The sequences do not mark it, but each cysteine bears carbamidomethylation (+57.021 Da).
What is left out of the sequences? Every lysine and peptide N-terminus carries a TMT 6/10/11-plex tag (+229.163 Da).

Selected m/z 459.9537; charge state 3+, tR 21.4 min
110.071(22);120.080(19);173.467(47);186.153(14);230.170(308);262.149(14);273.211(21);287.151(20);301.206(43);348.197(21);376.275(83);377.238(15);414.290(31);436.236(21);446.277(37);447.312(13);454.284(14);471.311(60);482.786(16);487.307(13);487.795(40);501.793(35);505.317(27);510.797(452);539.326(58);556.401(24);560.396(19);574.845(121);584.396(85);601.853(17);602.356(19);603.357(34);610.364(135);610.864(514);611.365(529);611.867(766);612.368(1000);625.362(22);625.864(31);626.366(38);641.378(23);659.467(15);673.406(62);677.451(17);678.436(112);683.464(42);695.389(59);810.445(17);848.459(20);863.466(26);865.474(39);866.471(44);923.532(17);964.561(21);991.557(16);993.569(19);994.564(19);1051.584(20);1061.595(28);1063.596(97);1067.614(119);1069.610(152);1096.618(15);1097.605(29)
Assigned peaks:
ion	m/z
y(1)	376.28
y(4)	695.39
y(4)²⁺	348.20
y(7)	964.56
y(7)²⁺	482.79
y(8)²⁺	539.33
b(1)	301.21
b(2)	414.29
b(3)	471.31
b(4)	584.40
b(5)	683.46
a(1)	273.21
a(4)	556.40
cleaved tag	230.17
Candidate sequences: {"ALGIVPAEK plus a sodium ion in place of a proton (+21.982 Da), site not determined": "40%"}
Precursor neutral mass: 1376.839 Da

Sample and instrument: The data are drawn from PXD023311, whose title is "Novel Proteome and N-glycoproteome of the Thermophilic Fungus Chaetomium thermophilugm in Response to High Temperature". organism=Thermochaetoides thermophila. The peptides result from digestion with trypsin. Recorded with HCD fragmentation (instrument: Q Exactive Plus).